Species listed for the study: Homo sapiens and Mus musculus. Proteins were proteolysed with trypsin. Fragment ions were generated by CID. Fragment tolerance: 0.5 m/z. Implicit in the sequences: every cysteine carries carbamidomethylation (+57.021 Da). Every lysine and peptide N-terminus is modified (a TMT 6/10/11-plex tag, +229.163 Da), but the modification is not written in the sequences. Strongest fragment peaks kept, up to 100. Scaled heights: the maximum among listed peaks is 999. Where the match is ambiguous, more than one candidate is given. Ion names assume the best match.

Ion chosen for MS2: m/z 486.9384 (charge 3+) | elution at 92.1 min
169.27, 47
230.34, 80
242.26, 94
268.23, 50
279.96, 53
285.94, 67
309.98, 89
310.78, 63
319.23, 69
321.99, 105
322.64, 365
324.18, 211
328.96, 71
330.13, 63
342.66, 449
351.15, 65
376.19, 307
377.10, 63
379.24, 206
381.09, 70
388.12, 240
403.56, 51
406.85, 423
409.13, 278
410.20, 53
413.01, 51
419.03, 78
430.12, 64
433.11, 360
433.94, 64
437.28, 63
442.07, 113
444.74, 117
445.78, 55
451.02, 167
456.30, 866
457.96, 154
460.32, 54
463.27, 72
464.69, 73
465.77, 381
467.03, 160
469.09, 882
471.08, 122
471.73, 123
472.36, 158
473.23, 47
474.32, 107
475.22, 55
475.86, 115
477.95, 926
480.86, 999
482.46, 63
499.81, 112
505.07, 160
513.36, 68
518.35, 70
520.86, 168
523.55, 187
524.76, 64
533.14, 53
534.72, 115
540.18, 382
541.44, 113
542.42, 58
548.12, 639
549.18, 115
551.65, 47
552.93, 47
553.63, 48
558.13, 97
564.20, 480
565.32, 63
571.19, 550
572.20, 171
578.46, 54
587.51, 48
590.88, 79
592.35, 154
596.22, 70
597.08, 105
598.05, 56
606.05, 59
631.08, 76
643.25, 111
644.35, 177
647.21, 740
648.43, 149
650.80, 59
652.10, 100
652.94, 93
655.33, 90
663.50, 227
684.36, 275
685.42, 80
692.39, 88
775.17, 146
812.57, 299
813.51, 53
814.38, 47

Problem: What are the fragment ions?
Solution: 419.03 y3 +DER, 548.12 y4 +E, 647.21 y5 +V, 324.18 y5++, 388.12 y6++ +Q, 444.74 y7++ +L, 571.19 b3 +EVL, 684.36 b4 +L, 812.57 b5 +Q, 406.85 b5++, 456.30 b6++ +V, 520.86 b7++ +E, 643.25 b9++ +DE, 480.86 precursor-H2O+++, 549.18 y4 13C, 572.20 b3 13C, 685.42 b4 13C, 813.51 b5 13C

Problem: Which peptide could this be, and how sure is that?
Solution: EVLLQVEDER (confident, 98%)

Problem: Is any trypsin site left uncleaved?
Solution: Zero.

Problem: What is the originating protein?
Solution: Myosin-11 (Myh11, O08638, Mus musculus), residues 1853 to 1862.